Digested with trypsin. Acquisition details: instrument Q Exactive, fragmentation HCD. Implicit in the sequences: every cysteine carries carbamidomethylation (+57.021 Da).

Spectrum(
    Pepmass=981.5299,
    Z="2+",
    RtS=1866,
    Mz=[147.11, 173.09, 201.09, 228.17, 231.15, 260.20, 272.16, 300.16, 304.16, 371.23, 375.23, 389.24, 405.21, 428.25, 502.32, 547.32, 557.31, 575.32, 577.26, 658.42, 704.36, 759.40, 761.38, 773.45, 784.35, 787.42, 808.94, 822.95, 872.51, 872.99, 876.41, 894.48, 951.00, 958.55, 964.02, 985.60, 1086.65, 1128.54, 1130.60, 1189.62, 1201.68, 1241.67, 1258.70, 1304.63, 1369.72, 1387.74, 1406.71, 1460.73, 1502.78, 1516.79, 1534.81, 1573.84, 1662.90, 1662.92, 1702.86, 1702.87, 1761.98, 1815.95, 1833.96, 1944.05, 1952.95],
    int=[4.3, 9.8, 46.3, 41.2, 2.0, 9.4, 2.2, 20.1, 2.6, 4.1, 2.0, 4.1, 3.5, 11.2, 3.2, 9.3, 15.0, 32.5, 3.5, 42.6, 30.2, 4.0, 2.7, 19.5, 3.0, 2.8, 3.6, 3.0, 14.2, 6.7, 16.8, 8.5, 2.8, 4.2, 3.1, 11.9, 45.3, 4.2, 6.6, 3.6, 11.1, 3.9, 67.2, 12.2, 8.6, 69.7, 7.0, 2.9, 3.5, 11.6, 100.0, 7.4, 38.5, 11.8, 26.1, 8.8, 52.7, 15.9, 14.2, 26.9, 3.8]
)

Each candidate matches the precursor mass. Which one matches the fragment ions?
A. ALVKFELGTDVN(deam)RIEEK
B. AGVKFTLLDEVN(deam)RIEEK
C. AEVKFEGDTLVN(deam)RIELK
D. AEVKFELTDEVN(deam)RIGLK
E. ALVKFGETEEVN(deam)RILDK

Option C. b and y ion matches: 2 for A, 3 for B, 29 for C, 14 for D and 2 for E.

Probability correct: 0.99
Assignments: y1 (147.11), y2 (260.20), y3 (389.24), y4 (502.32), y5 (658.42), y6 (773.45), y7 (872.51), y8 (985.60), y9 (1086.65), y10 (1201.68), y11 (1258.70), y12 (1387.74), y13 (1534.81), y14 (1662.90), y15 (1761.98), b2 (201.09), b3 (300.16), b4 (428.25), b5 (575.32), b6 (704.36), b7 (761.38), b8 (876.41), b11 (1189.62), b12 (1304.63), b13 (1460.73), b14 (1573.84), b14^2+ (787.42), b15 (1702.86), b16 (1815.95), y3-18 (371.23), y11-17 (1241.67), y12-18 (1369.72), y13-18 (1516.79), y13-17^2+ (759.40), y14-18^2+ (822.95), y15-17^2+ (872.99), b5-18 (557.31), a2 (173.09), a3 (272.16), a5 (547.32), int VK (228.17), int KFE (405.21)